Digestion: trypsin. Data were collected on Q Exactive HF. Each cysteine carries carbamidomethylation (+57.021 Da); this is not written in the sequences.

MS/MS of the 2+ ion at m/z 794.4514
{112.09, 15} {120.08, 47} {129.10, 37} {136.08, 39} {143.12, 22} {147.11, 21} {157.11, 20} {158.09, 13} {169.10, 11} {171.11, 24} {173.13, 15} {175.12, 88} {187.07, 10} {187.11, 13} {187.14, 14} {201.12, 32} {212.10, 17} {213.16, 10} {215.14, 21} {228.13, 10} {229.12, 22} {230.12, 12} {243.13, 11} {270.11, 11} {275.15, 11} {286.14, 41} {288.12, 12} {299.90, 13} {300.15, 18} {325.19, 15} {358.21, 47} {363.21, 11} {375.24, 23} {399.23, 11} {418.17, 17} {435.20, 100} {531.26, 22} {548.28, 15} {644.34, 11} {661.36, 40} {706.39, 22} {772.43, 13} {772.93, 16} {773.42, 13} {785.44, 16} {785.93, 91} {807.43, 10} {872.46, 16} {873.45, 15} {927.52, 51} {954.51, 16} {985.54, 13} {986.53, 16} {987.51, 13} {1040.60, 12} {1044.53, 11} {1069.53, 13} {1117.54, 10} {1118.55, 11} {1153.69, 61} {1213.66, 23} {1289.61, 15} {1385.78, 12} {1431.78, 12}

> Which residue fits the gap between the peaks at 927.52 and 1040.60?
With a residue mass of 113.08, leucine or isoleucine (L/I) matches the gap of 113.08.

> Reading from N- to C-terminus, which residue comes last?
Residue: arginine (R).

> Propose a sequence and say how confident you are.
RYDLIPNLVETVR - very high

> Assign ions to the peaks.
435.20 → b3
785.93 → precursor-NH3^2+
175.12 → y1
1153.69 → y10
927.52 → y8
358.21 → y3-NH3
661.36 → b5
136.08 → imm. Y
201.12 → TV internal
1213.66 → b10
375.24 → y3
229.12 → DL internal
531.26 → b4-NH3
157.11 → y1-H2O
212.10 → PN internal
418.17 → b3-NH3
872.46 → b7
785.44 → precursor-H2O^2+
173.13 → TV-CO internal
112.09 → imm. R-NH3
548.28 → b4
325.19 → IPN internal
158.09 → y1-NH3
985.54 → b8
1431.78 → y12
1040.60 → y9
644.34 → b5-NH3
213.16 → LV internal
228.13 → NL internal